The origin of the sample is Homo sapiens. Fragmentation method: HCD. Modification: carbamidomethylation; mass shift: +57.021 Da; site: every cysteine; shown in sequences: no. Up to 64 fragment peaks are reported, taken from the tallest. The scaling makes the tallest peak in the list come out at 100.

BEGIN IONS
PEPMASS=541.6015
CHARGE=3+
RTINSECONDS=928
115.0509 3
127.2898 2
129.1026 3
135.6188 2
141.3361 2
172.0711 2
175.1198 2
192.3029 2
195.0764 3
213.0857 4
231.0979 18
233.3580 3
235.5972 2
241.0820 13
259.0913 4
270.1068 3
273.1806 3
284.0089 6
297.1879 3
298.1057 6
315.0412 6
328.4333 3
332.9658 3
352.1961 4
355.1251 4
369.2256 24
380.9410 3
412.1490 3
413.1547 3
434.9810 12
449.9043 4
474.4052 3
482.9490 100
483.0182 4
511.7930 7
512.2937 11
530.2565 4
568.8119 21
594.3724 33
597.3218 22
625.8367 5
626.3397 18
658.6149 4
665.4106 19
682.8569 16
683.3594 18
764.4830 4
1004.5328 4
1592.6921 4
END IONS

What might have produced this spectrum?
EEGGGGGGGGGSVAPKPPR (0.99)

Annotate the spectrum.
y5 = 594.3724, y3 = 369.2256, y14^2 = 597.3218, y13^2 = 568.8119, y6 = 665.4106, a2 = 231.0979, y17^2 13C = 683.3594, y17^2 = 682.8569, b2-18 = 241.0820, y11^2 = 511.7930, b3-18 = 298.1057, y15^2 = 625.8367, b2 = 259.0913, b4-18 = 355.1251, y7 = 764.4830, y3-17 = 352.1961, b5-18 = 412.1490, int GG = 115.0509, y1 = 175.1198, int GGG = 172.0711